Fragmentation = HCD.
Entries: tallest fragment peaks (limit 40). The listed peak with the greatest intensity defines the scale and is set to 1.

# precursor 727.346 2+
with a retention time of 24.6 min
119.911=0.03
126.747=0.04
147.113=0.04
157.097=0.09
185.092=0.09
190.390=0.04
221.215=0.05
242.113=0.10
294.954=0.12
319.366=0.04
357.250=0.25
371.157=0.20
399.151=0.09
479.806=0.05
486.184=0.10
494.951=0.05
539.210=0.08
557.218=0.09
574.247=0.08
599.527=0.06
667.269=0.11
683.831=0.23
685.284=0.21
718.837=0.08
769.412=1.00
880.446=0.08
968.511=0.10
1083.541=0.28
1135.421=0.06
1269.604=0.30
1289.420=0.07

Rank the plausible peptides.
* SPGEDAQPGEEPIK - 0.99

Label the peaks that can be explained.
y1 147.113 | a2 157.097 | b2 185.092 | b3 242.113 | y3 357.250 | b4 371.157 | int(PGED) 399.151 | b5 486.184 | b6-H2O 539.210 | b6 557.218 | b7-H2O 667.269 | y13++ 683.831 | b7 685.284 | parent-NH3++ 718.837 | y7 769.412 | y8-NH3 880.446 | y9 968.511 | y10 1083.541 | y12 1269.604

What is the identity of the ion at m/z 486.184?
The peak at m/z 486.184 is the ion b5, which here means the first 5 residues (SPGED), charge 1+.

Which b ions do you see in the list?
b2, b3, b4, b5, b6 and b7.

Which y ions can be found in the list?
y1, y3, y7, y9, y10, y12 and y13.